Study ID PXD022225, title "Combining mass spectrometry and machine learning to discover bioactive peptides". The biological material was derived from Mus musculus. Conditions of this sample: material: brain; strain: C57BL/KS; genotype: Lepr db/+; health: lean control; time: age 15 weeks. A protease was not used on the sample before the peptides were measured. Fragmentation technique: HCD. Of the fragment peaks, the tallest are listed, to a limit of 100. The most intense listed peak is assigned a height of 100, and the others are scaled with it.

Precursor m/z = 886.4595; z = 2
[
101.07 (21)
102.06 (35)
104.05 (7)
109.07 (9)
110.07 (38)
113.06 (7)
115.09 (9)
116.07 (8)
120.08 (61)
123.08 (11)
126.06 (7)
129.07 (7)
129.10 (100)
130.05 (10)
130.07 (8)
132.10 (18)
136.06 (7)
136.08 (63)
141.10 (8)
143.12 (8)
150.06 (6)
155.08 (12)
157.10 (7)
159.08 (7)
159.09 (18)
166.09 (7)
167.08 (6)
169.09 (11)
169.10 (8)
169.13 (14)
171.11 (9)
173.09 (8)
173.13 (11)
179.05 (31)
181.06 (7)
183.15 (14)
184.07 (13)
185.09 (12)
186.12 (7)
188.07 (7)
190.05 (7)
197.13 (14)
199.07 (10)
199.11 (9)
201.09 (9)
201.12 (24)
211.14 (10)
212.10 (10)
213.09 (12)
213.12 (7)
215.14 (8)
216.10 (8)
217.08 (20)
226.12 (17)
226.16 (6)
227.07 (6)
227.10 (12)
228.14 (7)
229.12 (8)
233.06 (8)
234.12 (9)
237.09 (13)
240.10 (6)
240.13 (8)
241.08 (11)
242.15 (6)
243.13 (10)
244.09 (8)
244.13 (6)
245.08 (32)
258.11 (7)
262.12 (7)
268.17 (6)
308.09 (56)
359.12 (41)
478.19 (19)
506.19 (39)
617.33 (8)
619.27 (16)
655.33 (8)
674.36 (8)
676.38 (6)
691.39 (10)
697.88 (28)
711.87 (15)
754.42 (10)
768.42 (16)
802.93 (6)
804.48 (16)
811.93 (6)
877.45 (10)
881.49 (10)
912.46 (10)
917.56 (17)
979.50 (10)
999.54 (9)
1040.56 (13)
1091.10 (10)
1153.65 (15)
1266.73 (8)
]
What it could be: {"DENFILKHTGPGILSM": 0.80, "DENFILKHTGPGLLSM": 0.15}
Precursor neutral mass: 1770.904 Da
Fragment matches (best match): {"imm. E": 102.06, "imm. M": 104.05, "imm. H": 110.07, "imm. F": 120.08, "y1": 150.06, "internal-GPG": 212.10, "a2": 217.08, "b2-H2O": 227.07, "y2": 237.09, "b2": 245.08, "internal-PGI": 268.17, "b3": 359.12, "a4": 478.19, "b4": 506.19, "y6": 617.33, "b5": 619.27, "b12++": 655.33, "y7": 674.36, "b13++": 711.87, "b14++": 768.42, "b15-H2O++": 802.93, "b15++": 811.93, "prec-H2O++": 877.45, "y9": 912.46, "b8-H2O": 979.50, "y10": 1040.56, "y11": 1153.65, "y12": 1266.73}